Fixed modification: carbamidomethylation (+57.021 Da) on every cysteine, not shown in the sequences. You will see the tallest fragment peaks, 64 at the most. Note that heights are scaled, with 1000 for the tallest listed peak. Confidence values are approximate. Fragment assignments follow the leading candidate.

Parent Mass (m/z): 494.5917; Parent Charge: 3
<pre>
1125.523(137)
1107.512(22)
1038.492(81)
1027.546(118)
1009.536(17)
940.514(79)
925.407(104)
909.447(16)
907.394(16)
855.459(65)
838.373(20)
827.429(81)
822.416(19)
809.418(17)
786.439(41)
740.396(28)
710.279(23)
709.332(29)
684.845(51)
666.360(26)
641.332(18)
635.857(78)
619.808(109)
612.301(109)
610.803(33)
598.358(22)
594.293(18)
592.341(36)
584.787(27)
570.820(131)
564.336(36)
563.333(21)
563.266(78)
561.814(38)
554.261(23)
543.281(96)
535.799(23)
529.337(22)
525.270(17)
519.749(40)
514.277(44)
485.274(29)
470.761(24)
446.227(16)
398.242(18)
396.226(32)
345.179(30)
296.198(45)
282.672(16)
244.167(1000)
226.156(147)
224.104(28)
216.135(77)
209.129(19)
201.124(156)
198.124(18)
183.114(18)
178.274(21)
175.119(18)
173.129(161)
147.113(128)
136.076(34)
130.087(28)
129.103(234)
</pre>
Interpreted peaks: 129.103 y(1)-H2O, 130.087 y(1)-NH3, 147.113 y(1), 173.129 a(2), 183.114 b(2)-H2O, 198.124 internal SK-H2O, 201.124 b(2), 216.135 internal SK, 226.156 y(2)-H2O, 244.167 y(2), 296.198 b(3)-H2O, 345.179 internal KTD, 446.227 internal TKTD, 529.337 b(5), 535.799 y(10)-H3PO4++, 543.281 internal PTKTD, 570.820 b(11)-H3PO4++, 584.787 y(10)++, 592.341 y(11)-H3PO4++, 598.358 b(6)-H3PO4, 610.803 b(11)-H2O++, 619.808 b(11)++, 635.857 y(12)-H3PO4++, 641.332 y(11)++, 684.845 y(12)++, 786.439 y(7), 855.459 y(8)-H3PO4
First choice: ISLSKS[+79.9663]PTKTDPK
Confidence in the match: fairly high, 95%
Monoisotopic mass: 1480.7538 Da; Mass error: -0.4 ppm; Bonds covered: 7 of 12; Measured neutral mass: 1480.753 Da; Residues the ladder does not order: S4-K5, P7-D11

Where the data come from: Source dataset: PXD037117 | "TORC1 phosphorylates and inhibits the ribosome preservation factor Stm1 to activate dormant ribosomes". Species in the dataset: Saccharomyces cerevisiae and Homo sapiens. The study asks how TORC1 controls dormant ribosomes held by the preservation factor Stm1 under rapamycin or nitrogen starvation, and whether TORC1 phosphorylates Stm1 on re-feeding; the mammalian ortholog SERBP1 is also studied. Sample details: extract: phosphopeptides (Fe(III)-IMAC enrichment). Data were collected on Orbitrap Fusion Lumos.